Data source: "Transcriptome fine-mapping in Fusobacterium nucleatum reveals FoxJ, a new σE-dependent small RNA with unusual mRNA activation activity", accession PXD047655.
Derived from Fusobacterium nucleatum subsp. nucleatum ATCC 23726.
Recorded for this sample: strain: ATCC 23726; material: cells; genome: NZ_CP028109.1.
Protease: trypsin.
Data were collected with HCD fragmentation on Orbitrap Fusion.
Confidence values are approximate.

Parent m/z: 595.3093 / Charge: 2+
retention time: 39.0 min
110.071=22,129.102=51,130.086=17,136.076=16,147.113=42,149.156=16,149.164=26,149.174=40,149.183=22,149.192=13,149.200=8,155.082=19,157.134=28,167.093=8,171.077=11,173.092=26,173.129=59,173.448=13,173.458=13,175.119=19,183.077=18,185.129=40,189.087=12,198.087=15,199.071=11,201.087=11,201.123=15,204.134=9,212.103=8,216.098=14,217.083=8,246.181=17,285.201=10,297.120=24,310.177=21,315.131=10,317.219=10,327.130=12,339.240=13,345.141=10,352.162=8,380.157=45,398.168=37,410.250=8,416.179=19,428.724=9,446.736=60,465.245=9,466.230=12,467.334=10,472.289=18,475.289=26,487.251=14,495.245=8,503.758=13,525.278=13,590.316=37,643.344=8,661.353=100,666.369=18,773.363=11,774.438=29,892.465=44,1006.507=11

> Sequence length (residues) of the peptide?
Number of residues: 12.

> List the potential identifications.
{"EANTIADGTAVK": "firm, 99%"}

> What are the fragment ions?
y1 = 147.113; y2 = 246.181; y3 = 317.219; y5 = 475.289; y6 = 590.316; y7 = 661.353; y8 = 774.438; b2 = 201.087; b3 = 315.131; b4 = 416.179; y1-H2O = 129.102; y1-NH3 = 130.086; y7-H2O = 643.344; b2-H2O = 183.077; b3-H2O = 297.120; b4-H2O = 398.168; a2 = 173.092; internal-ADGT = 345.141